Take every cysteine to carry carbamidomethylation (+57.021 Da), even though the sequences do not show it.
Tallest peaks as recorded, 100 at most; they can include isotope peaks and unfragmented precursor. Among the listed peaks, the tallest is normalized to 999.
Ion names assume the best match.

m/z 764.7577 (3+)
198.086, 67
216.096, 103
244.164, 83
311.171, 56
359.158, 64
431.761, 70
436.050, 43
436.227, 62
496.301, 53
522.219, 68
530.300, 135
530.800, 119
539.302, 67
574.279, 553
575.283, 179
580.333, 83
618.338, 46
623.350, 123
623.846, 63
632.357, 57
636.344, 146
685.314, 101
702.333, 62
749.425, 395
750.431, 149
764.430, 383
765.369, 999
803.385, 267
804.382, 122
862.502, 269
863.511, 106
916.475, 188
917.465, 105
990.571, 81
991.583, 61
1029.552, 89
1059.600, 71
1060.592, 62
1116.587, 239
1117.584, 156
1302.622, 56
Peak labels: [(574.279, "y6"), (702.333, "y7 +Q"), (803.385, "y8 +T"), (916.475, "y9 +I"), (1029.552, "y10 +L"), (1116.587, "y11 +S"), (436.227, "b4"), (636.344, "b6 +SL"), (749.425, "b7 +L"), (862.502, "b8 +I"), (431.761, "b8++"), (990.571, "b9 +Q"), (539.302, "b10++ +S"), (632.357, "b12++ +VS"), (685.314, "y7-NH3"), (618.338, "b6-H2O"), (1059.600, "b10-H2O"), (530.300, "b10-H2O++"), (580.333, "b11-NH3++"), (623.350, "b12-H2O++"), (198.086, "internal-QS-H2O"), (216.096, "internal-QS"), (530.800, "b10-H2O++ M+1"), (575.283, "y6 M+1"), (623.846, "b12-H2O++ M+1"), (750.431, "b7 M+1"), (804.382, "y8 M+1"), (863.511, "b8 M+1"), (1117.584, "y11 M+1")]
Candidate: VHAQSLLIQSVSLITQPGDASK
Confidence: 0.99
Modifications: none | Formula: C100H170N28O33 | Calculated monoisotopic mass: 2291.2485 Da | Share of listed intensity explained: 67% | Bond coverage: 12 of 21 | Protein match: Puromycin-sensitive aminopeptidase (pam-1, Q4TT88) | Organism: Caenorhabditis elegans | Precursor neutral mass: 2291.251 Da | Order taken from the database: V1-Q4, S5-L6, P17-K22

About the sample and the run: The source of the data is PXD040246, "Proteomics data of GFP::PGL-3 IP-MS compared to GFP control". Organism(s): Caenorhabditis elegans. Sample details: material: embryos; treatment: heat stress (26 °C); extract: GFP-Trap immunoprecipitation. Cleavage enzyme: trypsin. Spectra from Orbitrap Exploris 480, fragmentation method HCD.